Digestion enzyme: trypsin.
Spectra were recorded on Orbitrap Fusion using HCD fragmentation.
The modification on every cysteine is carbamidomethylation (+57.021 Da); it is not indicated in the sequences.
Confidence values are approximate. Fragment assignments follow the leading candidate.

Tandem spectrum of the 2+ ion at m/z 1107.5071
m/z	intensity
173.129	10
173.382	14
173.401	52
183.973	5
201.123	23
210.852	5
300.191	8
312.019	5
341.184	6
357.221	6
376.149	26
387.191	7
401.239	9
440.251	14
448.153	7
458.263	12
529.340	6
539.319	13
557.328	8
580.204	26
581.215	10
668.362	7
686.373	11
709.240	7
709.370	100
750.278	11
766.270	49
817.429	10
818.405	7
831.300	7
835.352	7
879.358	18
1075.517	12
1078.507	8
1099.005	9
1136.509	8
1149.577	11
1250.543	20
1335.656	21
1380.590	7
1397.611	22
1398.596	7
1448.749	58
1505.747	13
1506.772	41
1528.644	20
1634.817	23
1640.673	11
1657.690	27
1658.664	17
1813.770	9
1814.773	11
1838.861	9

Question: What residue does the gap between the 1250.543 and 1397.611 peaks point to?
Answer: The two peaks differ by 147.068; this matches phenylalanine (F), residue mass 147.068.

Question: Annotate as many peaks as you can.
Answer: a2 = 173.129 | b2 = 201.123 | b3 = 300.191 | y4 = 376.149 | int TGVE = 387.191 | b4 = 401.239 | b5-H2O = 440.251 | b5 = 458.263 | b6-H2O = 539.319 | b6 = 557.328 | y6 = 580.204 | b7-H2O = 668.362 | b7 = 686.373 | y7 = 709.240 | y8 = 766.270 | b8 = 817.429 | y9 = 879.358 | prec-CH4SO 2+ = 1075.517 | b10 = 1078.507 | prec-NH3 2+ = 1099.005 | y11 = 1136.509 | y12 = 1250.543 | b12 = 1335.656 | y13-NH3 = 1380.590 | y13 = 1397.611 | b13 = 1448.749 | b14 = 1505.747 | y14 = 1528.644 | b15 = 1634.817 | y15-NH3 = 1640.673 | y15 = 1657.690 | y17 = 1813.770 | y17 isotope = 1814.773 | b17 = 1838.861

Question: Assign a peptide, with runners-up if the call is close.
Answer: TVVTGVEMFNKELGEGM[+15.9949]AGDN - 99%

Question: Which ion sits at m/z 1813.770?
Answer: The ion y17 accounts for m/z 1813.770: the last 17 residues (GVEMFNKELGEGMAGDN), charge 1+.

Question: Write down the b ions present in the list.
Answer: b2, b3, b4, b5, b6, b7, b8, b10, b12, b13, b14, b15 and b17.

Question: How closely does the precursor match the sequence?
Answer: Taking 1107.5063 as the calculated m/z, the error equals +0.7 ppm.

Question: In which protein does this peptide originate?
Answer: Elongation factor Tu (tuf, A0A0D8FWX0), residues 255 to 275.